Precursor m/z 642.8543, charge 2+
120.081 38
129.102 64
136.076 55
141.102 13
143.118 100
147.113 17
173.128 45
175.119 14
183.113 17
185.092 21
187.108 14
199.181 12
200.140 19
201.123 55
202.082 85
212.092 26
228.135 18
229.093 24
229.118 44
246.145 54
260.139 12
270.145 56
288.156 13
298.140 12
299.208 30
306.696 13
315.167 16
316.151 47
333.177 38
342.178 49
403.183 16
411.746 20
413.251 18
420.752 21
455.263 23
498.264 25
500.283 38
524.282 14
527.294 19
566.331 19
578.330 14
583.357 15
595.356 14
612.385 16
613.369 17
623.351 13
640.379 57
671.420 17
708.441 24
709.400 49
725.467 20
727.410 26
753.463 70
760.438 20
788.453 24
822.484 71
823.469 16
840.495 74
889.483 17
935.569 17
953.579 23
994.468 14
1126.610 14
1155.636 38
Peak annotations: y5 = 595.36, y6 = 709.40, y7 = 822.48, y7++ = 411.75, b2 = 201.12, b3 = 316.15, y5-NH3 = 578.33, b2-H2O = 183.11, b3-H2O = 298.14, a2 = 173.13, a3 = 288.16, immonium F = 120.08
Matches:
  SLN[+0.9840]FLNRGILH (highly likely, 95%)
Modifications: deamidation on N3; Elemental formula: C58H93N17O16; Calculated monoisotopic mass: 1283.6986 Da; Backbone bonds with an ion: 5 of 10; Precursor neutral mass: 1283.694 Da

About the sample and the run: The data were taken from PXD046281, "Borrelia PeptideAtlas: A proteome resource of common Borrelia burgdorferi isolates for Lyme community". In terms of species, the sample is from Borreliella burgdorferi. Sample details: run type: fraction series; strain: B31-5A4; extract: total proteome, high pH reversed-phase fractionation; fraction: fraction 10.